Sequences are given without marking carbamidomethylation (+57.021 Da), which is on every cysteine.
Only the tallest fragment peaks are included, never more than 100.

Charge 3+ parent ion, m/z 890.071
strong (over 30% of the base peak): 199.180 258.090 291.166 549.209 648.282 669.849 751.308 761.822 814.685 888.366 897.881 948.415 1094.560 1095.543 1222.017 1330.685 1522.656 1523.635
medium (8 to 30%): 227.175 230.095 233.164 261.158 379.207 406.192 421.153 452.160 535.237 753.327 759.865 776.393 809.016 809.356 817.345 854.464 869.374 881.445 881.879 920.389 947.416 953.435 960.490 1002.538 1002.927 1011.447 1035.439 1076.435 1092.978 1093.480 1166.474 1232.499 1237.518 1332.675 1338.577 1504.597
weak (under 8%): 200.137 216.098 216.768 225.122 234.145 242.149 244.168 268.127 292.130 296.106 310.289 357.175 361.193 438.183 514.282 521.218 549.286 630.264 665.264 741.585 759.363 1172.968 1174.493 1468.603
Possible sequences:
* LLPCYQVGSQPSTAMFHSEEN[Deamidated]GSK - secure, 99%
Mods: deamidation on N21 | Elemental formula: C114H174N30O40S2 | From protein: Transformation/transcription domain-associated protein (TRRAP, Q9Y4A5) | Residues: 1062-1085 | Taxon: Homo sapiens | Residues whose order the peaks leave open: P3-C4, S9-Q10, P11-S12, S18-E19, S23-K24
Ion assignments:
234.145  y2
291.166  y3
406.192  y4
535.237  y5
751.308  y7
888.366  y8
1035.439  y9
1166.474  y10
1237.518  y11
1338.577  y12
1522.656  y14
761.822  y14++
869.374  y16++
897.881  y17++
947.416  y18++
1011.447  y19++
1092.978  y20++
814.685  y22+++
227.175  b2
817.345  y15-NH3++
1002.927  y19-NH3++
199.180  a2
357.175  int PSTA
421.153  int PCY
452.160  int CYQ
549.209  int PCYQ
648.282  int PCYQV
1093.480  y20++ isotope

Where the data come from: Sample source (organism): Homo sapiens. The sample: strain: K562; treatment: none (nuclear proteome); extract: nuclear extract, FASP digest; method: label-free, SAX fractionation; fraction: SAX pH 6. Ions fragmented via HCD.